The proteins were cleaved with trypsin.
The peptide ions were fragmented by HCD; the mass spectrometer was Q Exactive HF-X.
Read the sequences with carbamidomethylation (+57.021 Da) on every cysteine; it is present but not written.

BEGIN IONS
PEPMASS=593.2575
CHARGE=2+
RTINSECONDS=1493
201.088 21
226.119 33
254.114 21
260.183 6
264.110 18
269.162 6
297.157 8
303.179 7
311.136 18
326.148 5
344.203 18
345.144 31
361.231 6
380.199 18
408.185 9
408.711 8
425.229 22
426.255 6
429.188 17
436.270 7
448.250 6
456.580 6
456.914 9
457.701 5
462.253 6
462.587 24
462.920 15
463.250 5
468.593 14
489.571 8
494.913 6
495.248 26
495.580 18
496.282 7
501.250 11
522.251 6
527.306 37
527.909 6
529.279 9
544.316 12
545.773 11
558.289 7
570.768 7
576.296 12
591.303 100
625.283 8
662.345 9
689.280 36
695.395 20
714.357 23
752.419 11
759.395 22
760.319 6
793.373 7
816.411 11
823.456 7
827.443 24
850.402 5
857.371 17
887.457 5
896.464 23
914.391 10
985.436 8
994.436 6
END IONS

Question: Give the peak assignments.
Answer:
m/z 425.229: y3
m/z 689.280: y5
m/z 345.144: y5^2
m/z 760.319: y6
m/z 857.371: y7
m/z 429.188: y7^2
m/z 914.391: y8
m/z 457.701: y8^2
m/z 985.436: y9
m/z 201.088: b2
m/z 361.231: y3-64
m/z 591.303: y5-98
m/z 625.283: y5-64
m/z 662.345: y6-98
m/z 759.395: y7-98
m/z 793.373: y7-64
m/z 380.199: y7-98^2
m/z 816.411: y8-98
m/z 408.711: y8-98^2
m/z 887.457: y9-98
m/z 254.114: b3-18
m/z 311.136: b4-18
m/z 408.185: b5-18
m/z 226.119: internal AGP
m/z 297.157: internal AAGP

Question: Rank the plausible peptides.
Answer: EAAGPAPS[Phospho]PM[Oxidation]R[Label:13C(6)], high, 99%

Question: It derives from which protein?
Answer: Cell division cycle protein 20 homolog (CDC20, Q12834), residues 34 to 44.

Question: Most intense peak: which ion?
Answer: m/z 591.303, ion y5-98, the last 5 residues (PSPMR), charge 1+ after loss of phosphoric acid.

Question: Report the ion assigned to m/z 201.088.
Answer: mz=201.088; ion=b2; description=the first 2 residues (EA), charge 1+